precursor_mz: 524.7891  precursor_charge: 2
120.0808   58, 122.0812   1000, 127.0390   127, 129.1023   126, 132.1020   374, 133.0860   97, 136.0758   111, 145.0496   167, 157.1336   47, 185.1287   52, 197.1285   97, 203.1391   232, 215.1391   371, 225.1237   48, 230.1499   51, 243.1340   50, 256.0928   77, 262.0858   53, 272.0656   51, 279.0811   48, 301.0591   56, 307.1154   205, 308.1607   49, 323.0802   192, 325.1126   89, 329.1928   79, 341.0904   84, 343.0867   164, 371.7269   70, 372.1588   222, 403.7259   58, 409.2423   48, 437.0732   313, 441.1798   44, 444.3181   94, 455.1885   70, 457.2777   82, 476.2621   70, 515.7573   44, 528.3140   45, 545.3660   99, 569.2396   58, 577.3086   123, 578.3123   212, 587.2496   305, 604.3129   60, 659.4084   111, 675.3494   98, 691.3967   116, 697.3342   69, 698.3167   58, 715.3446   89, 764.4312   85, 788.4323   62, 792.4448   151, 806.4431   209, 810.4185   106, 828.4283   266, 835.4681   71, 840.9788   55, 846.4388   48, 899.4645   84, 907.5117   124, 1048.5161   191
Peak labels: 132.1020 y1+ +L, 203.1391 y2+ +A, 444.3181 y4+ +KL, 545.3660 y5+ +T, 659.4084 y6+ +N, 806.4431 y7+ +M[Oxidation], 403.7259 y7++, 243.1340 b2+ +EL, 846.4388 b7+, 185.1287 y2-H2O+, 788.4323 y7-H2O+, 371.7269 y7-CH4SO++, 225.1237 b2-H2O+, 372.1588 b3-H2O+, 587.2496 b5-H2O+, 715.3446 b6-H2O+, 828.4283 b7-H2O+, 899.4645 b8-H2O+, 215.1391 a2+, 457.2777 internal NTKL
Sequence: ELM[Oxidation]NTKLAL (prob. 0.99)
Mass error: +0.2 ppm
Intensity explained: 36%
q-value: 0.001
Measured neutral mass: 1047.564 Da
Order not shown by the fragments: E1-L2, K6-L7

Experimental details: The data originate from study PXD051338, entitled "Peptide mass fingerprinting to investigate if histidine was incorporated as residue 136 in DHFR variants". The biological source of the sample is Escherichia coli. The study tests whether a D-arm-less suppressor tRNA (mini HisT) is accepted by the E. coli translation machinery. DHFR variants with a GTA codon at position 136 were made in a modified PURE in vitro translation system with or without mini HisT, and gel bands were analysed by peptide mass fingerprinting to see whether histidine or valine was incorporated at residue 136. Sample conditions: material: SDS-PAGE gel band of in vitro translated DHFR (PURE system); extract: in-gel Asp-N digest. The protein sample was treated with Asp-N for digestion. Acquisition instrument: Orbitrap Exploris 480.